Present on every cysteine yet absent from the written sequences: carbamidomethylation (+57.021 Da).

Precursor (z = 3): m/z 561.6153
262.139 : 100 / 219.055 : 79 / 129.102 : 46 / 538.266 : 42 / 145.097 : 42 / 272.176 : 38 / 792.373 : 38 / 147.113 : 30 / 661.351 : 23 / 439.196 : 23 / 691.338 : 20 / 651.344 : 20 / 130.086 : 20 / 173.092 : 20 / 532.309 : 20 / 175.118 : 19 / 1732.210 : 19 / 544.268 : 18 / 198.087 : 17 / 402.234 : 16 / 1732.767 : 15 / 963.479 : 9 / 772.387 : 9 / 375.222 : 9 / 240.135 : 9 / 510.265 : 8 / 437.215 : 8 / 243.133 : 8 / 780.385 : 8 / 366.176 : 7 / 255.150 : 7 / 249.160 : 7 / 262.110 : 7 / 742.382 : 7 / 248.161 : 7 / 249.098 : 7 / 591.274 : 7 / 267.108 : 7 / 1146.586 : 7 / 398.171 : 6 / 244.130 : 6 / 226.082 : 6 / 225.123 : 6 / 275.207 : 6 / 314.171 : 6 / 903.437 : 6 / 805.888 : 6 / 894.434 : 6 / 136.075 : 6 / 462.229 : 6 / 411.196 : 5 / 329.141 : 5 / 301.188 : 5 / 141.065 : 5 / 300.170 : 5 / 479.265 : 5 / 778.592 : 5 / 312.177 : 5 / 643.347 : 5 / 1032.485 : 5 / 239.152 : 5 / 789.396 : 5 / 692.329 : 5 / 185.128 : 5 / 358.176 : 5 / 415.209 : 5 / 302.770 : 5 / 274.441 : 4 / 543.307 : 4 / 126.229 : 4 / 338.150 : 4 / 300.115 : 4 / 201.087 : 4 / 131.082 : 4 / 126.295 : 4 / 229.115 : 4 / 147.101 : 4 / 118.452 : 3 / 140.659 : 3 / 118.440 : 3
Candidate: TAEHVIENQEEQKK
Certainty: 0.99
Modified residues: none; Elemental formula: C70H115N21O27; Precursor error: -1.8 ppm; Cleavages seen: 10 of 13; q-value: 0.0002; Stretches of unproven order: T1-A2, E3-H4, E11-Q12
Labelled peaks:
y1-H2O	129.10
b5	538.27
a2	145.10
y1	147.11
y5	661.35
b4	439.20
b6	651.34
y1-NH3	130.09
b2	173.09
y4	532.31
y6-NH3	772.39
a5	510.27
int AEHV	437.22
b7	780.39
int EHV	366.18
y2	275.21
y7	903.44
b8	894.43
a4	411.20
y5-H2O	643.35
y8	1032.49
y6	789.40

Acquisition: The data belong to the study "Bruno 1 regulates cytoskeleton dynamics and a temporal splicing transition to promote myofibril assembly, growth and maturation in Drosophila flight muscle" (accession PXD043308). The sample was obtained from Drosophila melanogaster. Recorded for this sample: material: flight muscle. Proteins were subjected to digestion with trypsin. Peptides were fragmented with HCD and the spectra were recorded on Q Exactive HF.